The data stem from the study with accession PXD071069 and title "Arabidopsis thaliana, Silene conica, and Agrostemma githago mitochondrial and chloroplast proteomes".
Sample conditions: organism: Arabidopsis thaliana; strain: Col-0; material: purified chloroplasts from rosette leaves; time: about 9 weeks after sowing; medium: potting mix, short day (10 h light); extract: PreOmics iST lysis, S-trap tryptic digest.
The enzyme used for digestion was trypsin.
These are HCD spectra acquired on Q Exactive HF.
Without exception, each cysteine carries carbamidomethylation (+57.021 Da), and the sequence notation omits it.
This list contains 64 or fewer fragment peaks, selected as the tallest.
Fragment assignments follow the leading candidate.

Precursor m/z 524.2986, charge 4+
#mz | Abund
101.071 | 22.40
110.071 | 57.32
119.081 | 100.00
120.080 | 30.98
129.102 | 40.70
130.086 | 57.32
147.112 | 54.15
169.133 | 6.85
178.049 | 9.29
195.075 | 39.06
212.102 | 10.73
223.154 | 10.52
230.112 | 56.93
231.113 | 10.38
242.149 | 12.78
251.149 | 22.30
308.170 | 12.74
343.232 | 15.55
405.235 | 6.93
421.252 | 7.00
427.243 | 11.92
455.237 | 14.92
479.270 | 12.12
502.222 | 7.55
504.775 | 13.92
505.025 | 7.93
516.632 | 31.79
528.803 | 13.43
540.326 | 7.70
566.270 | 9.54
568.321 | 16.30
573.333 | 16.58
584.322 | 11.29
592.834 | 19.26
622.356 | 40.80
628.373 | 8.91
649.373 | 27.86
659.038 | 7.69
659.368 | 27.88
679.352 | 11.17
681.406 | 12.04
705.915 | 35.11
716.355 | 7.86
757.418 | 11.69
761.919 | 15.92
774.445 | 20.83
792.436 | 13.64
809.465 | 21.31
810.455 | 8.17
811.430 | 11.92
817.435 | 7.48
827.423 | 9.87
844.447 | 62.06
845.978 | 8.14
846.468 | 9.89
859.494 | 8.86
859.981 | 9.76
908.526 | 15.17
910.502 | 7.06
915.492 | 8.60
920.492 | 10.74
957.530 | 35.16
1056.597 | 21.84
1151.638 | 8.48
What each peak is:
- y7, 844.447
- immonium H, 110.071
- y1-NH3, 130.086
- b2, 230.112
- y1, 147.112
- y16+++, 622.356
- y1-H2O, 129.102
- y8, 957.530
- y12++, 705.915
- y13+++, 516.632
- immonium F, 120.080
- y11++, 649.373
- immonium Q, 101.071
- LH internal, 251.149
- y9, 1056.597
- y13++, 774.445
- y10++, 592.834
- y15+++, 573.333
- y3, 343.232
- FGLH internal, 455.237
- y9++, 528.803
- LQ internal, 242.149
- GLH internal, 308.170
- y8++, 479.270
- y6, 757.418
- y10-NH3++, 584.322
- b2-H2O, 212.102
- LH-CO internal, 223.154
- y7-NH3, 827.423
- y5, 628.373
- y15++, 859.494
- SERE internal, 502.222
- b8, 910.502
- GLHL internal, 421.252
Assignment: TQFGLHLLQVLSEREPVK
Est. probability: 99%
Close rivals: none close
Formula: C95H156N26O27
Bonds covered: 13 of 17